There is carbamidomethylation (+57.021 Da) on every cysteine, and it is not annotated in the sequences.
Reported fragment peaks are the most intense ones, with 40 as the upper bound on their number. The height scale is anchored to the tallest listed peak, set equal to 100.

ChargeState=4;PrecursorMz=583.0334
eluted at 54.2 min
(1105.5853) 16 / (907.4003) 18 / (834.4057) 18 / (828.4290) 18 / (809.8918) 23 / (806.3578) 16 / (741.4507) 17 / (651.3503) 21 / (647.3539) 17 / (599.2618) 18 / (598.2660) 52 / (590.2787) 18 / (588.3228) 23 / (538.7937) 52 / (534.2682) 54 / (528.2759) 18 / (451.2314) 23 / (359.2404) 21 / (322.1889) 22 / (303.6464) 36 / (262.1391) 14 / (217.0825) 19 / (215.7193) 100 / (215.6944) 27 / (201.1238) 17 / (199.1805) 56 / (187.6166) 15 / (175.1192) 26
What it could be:
#1 LREEGKDYIVQDGDIM(+15.99)EFR (confidence 0.90)
Monoisotopic mass: 2328.1056 Da
Precursor error: -0.5 ppm
Explained intensity: 33%
Species: Streptococcus mutans
Measured neutral mass: 2328.104 Da
Residues whose order the peaks leave open: L1-E4, G5-D7, Y8-D14
Peak assignments: 175.1192 = y1 | 322.1889 = y2 | 451.2314 = y3 | 528.2759 = b4 | 534.2682 = y4-CH4SO | 598.2660 = y4 | 647.3539 = y5-CH4SO | 809.8918 = b14++ | 828.4290 = b7
Probable second peptide in the scan: TDLKVAIVTDTGGVDDK/3 at m/z 582.98, with 217.0825 = b2 | 262.1391 = y2 | 590.2787 = y6 | 741.4507 = b7 | 806.3578 = y8 | 907.4003 = y9

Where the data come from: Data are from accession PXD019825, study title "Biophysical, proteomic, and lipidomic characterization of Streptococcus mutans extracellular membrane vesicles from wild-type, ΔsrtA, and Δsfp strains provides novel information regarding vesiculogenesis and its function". Derived from Streptococcus mutans serotype C. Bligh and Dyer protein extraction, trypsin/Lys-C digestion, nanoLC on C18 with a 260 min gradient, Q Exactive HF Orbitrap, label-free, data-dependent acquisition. The protease used was trypsin. The instrument in this experiment was Q Exactive HF.